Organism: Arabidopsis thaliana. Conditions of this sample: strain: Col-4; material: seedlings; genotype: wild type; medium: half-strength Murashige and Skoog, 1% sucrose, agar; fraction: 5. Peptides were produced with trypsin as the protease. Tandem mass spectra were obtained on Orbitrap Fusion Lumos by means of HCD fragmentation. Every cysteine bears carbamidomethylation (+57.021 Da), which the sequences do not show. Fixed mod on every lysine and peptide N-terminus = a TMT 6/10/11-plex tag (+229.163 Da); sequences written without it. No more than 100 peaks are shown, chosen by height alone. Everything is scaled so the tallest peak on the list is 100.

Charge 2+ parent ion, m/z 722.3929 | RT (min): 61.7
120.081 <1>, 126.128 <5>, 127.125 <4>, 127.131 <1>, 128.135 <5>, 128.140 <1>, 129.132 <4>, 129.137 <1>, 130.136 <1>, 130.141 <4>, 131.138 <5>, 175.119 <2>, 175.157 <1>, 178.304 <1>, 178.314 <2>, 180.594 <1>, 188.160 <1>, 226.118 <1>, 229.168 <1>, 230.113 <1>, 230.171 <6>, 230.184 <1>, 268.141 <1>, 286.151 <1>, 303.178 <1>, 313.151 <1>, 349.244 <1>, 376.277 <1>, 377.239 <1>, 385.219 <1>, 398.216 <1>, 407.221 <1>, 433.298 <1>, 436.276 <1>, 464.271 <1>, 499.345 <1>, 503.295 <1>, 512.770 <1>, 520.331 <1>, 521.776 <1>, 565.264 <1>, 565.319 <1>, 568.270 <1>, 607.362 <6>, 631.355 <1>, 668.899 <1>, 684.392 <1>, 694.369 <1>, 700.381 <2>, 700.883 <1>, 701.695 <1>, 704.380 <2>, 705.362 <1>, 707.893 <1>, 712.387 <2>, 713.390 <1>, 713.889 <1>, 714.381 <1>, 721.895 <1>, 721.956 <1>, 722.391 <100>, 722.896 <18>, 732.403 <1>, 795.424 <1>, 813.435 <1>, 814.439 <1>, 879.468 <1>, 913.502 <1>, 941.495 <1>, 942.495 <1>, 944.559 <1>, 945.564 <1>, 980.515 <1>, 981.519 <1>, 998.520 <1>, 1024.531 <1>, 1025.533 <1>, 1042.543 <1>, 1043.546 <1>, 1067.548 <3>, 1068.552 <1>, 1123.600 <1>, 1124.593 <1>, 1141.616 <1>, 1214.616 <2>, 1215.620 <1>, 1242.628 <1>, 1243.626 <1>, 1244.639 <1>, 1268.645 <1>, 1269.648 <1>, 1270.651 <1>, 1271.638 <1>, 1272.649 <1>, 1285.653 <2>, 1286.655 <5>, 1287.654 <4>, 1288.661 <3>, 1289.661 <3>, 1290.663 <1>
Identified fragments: 175.119 y1 +R | 303.178 y2 +Q | 503.295 y4 +TV | 631.355 y5 +Q | 732.403 y6 +T | 879.468 y7 +F | 980.515 y8 +T | 1067.548 y9 +S | 377.239 b1 +F | 464.271 b2 +S | 565.319 b3 +T | 712.387 b4 +F | 813.435 b5 +T | 941.495 b6 +Q | 1042.543 b7 +T | 1141.616 b8 +V | 286.151 y2-17 | 385.219 y3-17 | 795.424 b5-18 | 1024.531 b7-18 | 1123.600 b8-18 | 349.244 a1 | 436.276 a2 | 684.392 a4 | 913.502 a6 | 722.391 prec^2 | 120.081 imm F | 230.171 cleaved tag | 126.128 reporter ion | 127.125 reporter ion | 127.131 reporter ion | 128.135 reporter ion | 128.140 reporter ion | 129.132 reporter ion | 129.137 reporter ion | 130.136 reporter ion | 130.141 reporter ion | 131.138 reporter ion | 713.390 b4 isotope | 722.896 prec^2 isotope | 814.439 b5 isotope | 942.495 b6 isotope | 981.519 y8 isotope | 1025.533 b7-18 isotope | 1043.546 b7 isotope | 1068.552 y9 isotope | 1124.593 b8-18 isotope
Proposed sequence: FSTFTQTVQR
P(correct): 0.99
PTMs: only the fixed ones
Monoisotopic mass: 1442.7721 Da
Cleavages seen: 9 of 9
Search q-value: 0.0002
Measured neutral mass: 1442.771 Da
Residues whose order the peaks leave open: none